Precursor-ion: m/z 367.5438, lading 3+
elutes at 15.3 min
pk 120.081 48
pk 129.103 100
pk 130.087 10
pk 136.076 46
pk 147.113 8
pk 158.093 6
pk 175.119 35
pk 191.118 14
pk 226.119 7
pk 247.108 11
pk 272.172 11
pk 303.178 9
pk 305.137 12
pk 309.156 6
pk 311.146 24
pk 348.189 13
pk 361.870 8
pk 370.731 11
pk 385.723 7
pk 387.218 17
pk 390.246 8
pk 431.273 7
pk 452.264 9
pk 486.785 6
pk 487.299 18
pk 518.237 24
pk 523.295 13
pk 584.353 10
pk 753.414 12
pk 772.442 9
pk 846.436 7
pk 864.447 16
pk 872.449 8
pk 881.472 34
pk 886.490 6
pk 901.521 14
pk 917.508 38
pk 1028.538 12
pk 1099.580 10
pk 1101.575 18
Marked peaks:
175.119: y1 +R
303.178: y2 +Q
431.273: y3 +K
772.442: y6 +NNI
886.490: y7 +N
158.093: y1-NH3
361.870: precursor-NH3³⁺
What it could be:
1. LTNNNIKQR (confidence 0.90)
Modified residues: none
Elemental formula: C45H81N17O15
Calculated monoisotopic mass: 1099.6098 Da
Error: -0.2 ppm
Intensity explained: 12%
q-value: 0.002
Protein: Golgi phosphoprotein 3 (GOLPH3, Q9H4A6)
Organism: Homo sapiens
Precursor neutral mass: 1099.610 Da

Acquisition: Source organism: Homo sapiens. Sample details: material: lung tumor tissue; clinical group: non-small cell lung carcinoma; extract: MHC class I immunoprecipitation (W6/32), eluted peptides. A protease was not used on the sample before the peptides were measured. Note that the instrument was orbitrap.